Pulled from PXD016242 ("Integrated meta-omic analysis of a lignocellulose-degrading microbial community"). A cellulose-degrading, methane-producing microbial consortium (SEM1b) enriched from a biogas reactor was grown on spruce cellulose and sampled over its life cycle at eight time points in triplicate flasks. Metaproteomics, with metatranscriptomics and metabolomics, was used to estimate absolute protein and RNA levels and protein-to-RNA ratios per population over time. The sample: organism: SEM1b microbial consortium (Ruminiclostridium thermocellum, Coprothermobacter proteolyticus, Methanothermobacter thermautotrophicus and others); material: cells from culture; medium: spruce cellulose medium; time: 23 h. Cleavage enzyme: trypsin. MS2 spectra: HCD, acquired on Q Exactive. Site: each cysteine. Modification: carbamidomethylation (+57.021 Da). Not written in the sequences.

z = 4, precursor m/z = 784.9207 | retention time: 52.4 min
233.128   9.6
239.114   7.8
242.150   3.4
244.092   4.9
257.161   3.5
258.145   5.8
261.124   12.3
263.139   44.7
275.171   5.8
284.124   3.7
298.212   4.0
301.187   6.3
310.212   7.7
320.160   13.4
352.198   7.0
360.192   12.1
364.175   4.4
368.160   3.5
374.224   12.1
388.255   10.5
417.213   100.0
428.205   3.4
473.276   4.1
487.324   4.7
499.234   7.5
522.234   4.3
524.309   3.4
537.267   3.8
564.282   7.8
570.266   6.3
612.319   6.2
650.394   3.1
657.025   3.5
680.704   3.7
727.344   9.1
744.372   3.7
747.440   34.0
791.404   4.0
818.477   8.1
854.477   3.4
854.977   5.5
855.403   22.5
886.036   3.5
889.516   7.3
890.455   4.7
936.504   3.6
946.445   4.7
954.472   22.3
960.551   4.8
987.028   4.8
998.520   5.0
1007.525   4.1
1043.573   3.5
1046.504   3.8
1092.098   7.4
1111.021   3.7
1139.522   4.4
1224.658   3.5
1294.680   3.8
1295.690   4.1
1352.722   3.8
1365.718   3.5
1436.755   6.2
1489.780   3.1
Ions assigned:
y2 +QK: 275.171
y3 +L: 388.255
y4 +V: 487.324
y6 +PY: 747.440
y6²⁺: 374.224
y7 +A: 818.477
y8 +A: 889.516
y9 +A: 960.551
y11 +TY: 1224.658
y12 +A: 1295.690
y13 +G: 1352.722
y14 +H: 1489.780
y19²⁺: 987.028
y20²⁺ +L: 1043.573
y21²⁺ +P: 1092.098
b2 +TH: 239.114
b3 +L: 352.198
b4 +M[Oxidation]: 499.234
b5 +L: 612.319
b6 +D: 727.344
b6²⁺: 364.175
b7 +Q: 855.403
b7²⁺: 428.205
b8 +V: 954.472
b19²⁺: 1007.525
y2-H2O: 257.161
y2-NH3: 258.145
b7-CH4SO: 791.404
b19-H2O²⁺: 998.520
int. PY-CO: 233.128
int. LQ: 242.150
int. DQ: 244.092
int. PY: 261.124
int. YV: 263.139
int. VPL: 310.212
int. PYV: 360.192
int. PYVL: 473.276
int. PLVVD: 524.309
Matches:
1. THLM[Oxidation]LDQVPLVVDVAHGATYAAAPYVLQK (0.99)
Molecular formula: C143H226N36O41S
Monoisotopic mass: 3135.6427 Da
Bond coverage: 21 of 28
Protein match: Phosphoglucosamine mutase (glmM, B5Y9E8)
Stretches of unproven order: T1-H2, V11-A15, P24-Y25, Q28-K29